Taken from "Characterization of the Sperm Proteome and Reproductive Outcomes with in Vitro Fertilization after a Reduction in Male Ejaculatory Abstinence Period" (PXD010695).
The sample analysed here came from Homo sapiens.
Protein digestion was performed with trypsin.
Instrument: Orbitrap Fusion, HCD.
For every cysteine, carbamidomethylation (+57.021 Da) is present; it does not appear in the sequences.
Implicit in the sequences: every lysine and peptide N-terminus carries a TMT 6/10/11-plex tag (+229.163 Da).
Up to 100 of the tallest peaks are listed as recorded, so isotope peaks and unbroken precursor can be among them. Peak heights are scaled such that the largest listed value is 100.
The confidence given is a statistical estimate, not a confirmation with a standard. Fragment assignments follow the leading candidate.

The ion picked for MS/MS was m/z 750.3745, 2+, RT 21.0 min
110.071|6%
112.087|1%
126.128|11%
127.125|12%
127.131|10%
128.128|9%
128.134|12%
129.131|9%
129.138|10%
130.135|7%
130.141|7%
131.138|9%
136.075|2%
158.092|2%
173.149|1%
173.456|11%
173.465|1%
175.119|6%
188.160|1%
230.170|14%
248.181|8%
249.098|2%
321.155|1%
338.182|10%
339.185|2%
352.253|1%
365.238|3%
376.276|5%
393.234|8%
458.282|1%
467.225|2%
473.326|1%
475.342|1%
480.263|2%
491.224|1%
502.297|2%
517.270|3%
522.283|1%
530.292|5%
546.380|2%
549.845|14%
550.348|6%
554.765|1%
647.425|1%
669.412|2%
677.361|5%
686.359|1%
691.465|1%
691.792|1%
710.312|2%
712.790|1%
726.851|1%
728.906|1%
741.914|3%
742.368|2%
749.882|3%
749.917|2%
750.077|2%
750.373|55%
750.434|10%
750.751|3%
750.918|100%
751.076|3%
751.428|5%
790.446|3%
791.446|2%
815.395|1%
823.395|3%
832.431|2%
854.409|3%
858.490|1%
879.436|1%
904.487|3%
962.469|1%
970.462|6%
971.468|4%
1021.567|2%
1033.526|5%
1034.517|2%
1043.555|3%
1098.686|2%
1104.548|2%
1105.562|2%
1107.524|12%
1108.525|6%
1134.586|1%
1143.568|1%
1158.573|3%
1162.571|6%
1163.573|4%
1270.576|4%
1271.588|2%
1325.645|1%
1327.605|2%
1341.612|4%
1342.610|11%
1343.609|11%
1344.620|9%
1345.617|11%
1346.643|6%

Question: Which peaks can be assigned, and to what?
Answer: 110.071: immonium H, 112.087: immonium R-17, 126.128: tag reporter, 127.125: tag reporter, 127.131: tag reporter, 128.128: tag reporter, 128.134: tag reporter, 129.131: tag reporter, 129.138: tag reporter, 130.135: tag reporter, 130.141: tag reporter, 131.138: tag reporter, 136.075: immonium Y, 158.092: y1-17, 175.119: y1, 230.170: intact tag, 321.155: y2-17, 338.182: y2, 339.185: y2+i, 365.238: a1, 393.234: b1, 467.225: y3, 502.297: a2, 517.270: b6^2, 530.292: b2, 677.361: b3, 710.312: y5, 750.373: prec^2, 790.446: b4, 791.446: b4+i, 823.395: y6, 904.487: b5, 970.462: y7, 971.468: y7+i, 1033.526: b6, 1107.524: y8, 1108.525: y8+i, 1134.586: a7, 1162.571: b7, 1163.573: b7+i, 1325.645: b8

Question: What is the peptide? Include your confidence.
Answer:
1) YHFLNEEYR: 90%

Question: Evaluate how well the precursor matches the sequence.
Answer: From the calculated m/z, 750.3777, an error of -4.2 ppm follows.

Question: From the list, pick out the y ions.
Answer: y1, y2, y3, y5, y6, y7 and y8.

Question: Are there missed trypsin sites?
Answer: Missed cleavages: none.